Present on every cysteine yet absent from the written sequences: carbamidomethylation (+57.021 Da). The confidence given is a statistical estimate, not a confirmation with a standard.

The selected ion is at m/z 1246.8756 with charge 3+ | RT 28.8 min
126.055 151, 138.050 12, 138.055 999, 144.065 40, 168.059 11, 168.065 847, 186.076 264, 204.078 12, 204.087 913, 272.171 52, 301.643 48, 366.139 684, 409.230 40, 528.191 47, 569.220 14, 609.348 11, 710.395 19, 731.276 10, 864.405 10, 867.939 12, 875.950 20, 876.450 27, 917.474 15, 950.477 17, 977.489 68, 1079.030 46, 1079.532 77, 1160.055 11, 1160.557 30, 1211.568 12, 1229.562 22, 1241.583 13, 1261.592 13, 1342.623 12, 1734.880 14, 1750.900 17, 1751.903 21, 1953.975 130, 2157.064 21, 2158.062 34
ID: LIYYN[Glycan:HexNAc5Hex6]CTITTVHPR
Reliability: strong
Chemical formula: C155H248N26O77S | Calculated monoisotopic mass: 3737.6010 Da | Intensity explained: 91% | Bond coverage: 4 of 13 | Neutral mass: 3737.605 Da
Fragment annotation: 138.06 is oxonium HexNAc fragment | 144.07 is oxonium HexNAc fragment | 168.07 is oxonium HexNAc-2H2O | 186.08 is oxonium HexNAc-H2O | 204.09 is oxonium HexNAc | 272.17 is y2 | 366.14 is oxonium HexHexNAc | 409.23 is y3 | 528.19 is oxonium Hex2HexNAc | 609.35 is y5 | 710.40 is y6 | 875.95 is Y0^2 | 876.45 is Y0^2 isotope | 977.49 is Y1^2 | 1079.03 is Y2^2 | 1079.53 is Y2^2 isotope | 1160.06 is Y3^2 | 1750.90 is Y0 | 1751.90 is Y0 isotope | 1953.98 is Y1 | 2157.06 is Y2 | 2158.06 is Y2 isotope

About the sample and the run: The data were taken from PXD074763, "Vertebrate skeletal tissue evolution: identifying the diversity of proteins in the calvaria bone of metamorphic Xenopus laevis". Material from Xenopus laevis was analysed. Conditions of this sample: material: calvaria bone (frontoparietal); time: stage NF60 (metamorphic tadpole). enzyme=trypsin. Instrument and fragmentation method: Q Exactive HF-X, HCD.